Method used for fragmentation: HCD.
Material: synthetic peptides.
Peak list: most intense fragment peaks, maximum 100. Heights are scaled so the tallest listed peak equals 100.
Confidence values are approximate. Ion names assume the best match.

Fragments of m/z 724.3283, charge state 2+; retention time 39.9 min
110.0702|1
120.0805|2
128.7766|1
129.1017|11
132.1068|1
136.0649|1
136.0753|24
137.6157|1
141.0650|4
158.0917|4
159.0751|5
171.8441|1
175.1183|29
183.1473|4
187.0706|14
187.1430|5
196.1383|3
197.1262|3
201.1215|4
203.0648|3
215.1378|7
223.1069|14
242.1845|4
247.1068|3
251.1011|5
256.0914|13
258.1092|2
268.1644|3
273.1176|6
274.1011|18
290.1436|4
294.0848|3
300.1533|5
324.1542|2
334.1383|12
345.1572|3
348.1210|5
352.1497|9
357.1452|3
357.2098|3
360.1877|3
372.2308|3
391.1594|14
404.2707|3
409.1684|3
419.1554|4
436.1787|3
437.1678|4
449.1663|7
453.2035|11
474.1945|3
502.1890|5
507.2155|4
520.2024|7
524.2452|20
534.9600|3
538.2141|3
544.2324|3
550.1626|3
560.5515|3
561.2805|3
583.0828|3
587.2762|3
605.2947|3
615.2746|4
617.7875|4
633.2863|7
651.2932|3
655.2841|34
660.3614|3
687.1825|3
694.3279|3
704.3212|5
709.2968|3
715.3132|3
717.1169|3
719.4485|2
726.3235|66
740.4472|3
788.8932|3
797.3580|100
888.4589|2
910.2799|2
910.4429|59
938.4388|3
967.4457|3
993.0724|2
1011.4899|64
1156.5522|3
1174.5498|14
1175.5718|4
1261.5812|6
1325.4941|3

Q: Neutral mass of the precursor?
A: Computed: 1446.642 Da. Method: (m/z − 1.00728) × 2.

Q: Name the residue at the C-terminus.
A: R, that is, arginine.

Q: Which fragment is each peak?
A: y1 = 175.12, y2 = 290.14, y3 = 453.20, y4 = 524.25, y5 = 655.28, y6 = 726.32, y7 = 797.36, y8 = 910.44, y9 = 1011.49, y10 = 1174.55, y11 = 1261.58, b2 = 187.07, b3 = 274.10, b4 = 437.17, b5 = 538.21, b6 = 651.29, y1-NH3 = 158.09, y2-NH3 = 273.12, y3-NH3 = 436.18, y4-NH3 = 507.22, y6-NH3 = 709.30, y10-H2O = 1156.55, b3-H2O = 256.09, b4-H2O = 419.16, b5-H2O = 520.20, b6-H2O = 633.29, b7-H2O = 704.32, a2 = 159.08, a4 = 409.17, precursor-H2O++ = 715.31, int(TL-CO) = 187.14, int(TL-H2O) = 197.13, int(DS) = 203.06, int(TL) = 215.14, int(SY-CO) = 223.11, int(SY) = 251.10, int(SYT-H2O) = 334.14, int(AAMA) = 345.16, int(SYT) = 352.15, int(TLAA) = 357.21, immonium Y = 136.08

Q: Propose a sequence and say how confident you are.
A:
1. ADSYTLAAMAYDR | 99%

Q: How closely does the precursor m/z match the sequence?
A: The computed m/z is 724.3297; the error is therefore -2.0 ppm.

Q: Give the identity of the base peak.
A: It is y7 at m/z 797.3580: the last 7 residues (AAMAYDR), charge 1+.